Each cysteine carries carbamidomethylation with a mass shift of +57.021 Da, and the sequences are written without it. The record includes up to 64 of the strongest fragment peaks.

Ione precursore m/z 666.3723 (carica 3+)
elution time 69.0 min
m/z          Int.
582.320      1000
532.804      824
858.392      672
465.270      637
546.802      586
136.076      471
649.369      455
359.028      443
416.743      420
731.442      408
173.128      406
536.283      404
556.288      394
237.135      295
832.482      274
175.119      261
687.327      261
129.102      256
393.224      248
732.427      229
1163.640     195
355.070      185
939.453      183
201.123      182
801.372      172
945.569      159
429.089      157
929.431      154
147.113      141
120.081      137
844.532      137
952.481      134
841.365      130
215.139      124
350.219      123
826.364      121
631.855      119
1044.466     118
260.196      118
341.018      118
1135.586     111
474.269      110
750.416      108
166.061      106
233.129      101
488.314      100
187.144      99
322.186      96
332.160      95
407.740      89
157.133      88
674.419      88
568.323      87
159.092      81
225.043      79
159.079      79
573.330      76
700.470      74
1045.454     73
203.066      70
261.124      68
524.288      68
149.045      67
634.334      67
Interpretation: VTSHTGQDLLTIGSVTVIR (confidence 99%)
Modified residues: none
Elemental formula: C86H149N25O29
Taxon: Dicentrarchus labrax
Measured neutral mass: 1996.095 Da
Residues whose order the peaks leave open: V1-T2, S3-D8, S14-V15, T16-I18
Labelled peaks: 173.13 = a2, 175.12 = y1, 201.12 = b2, 488.31 = y4, 674.42 = y6, 731.44 = y7, 826.36 = b8, 844.53 = y8, 939.45 = b9, 945.57 = y9, 1135.59 = b11-H2O
Probable second peptide in the scan: VHLDAITSDNAGNMYAFR (3+), giving 237.14 = b2, 322.19 = y2, 350.22 = b3, 393.22 = y3, 536.28 = b5, 556.29 = y4, 649.37 = b6, 687.33 = y5, 750.42 = b7, 801.37 = y6, 858.39 = y7, 929.43 = y8

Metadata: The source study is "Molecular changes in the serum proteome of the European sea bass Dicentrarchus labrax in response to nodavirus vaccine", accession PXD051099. The sample was obtained from Dicentrarchus labrax. The sample: material: blood serum. Cleaved with trypsin. Recorded on Orbitrap Exploris 480.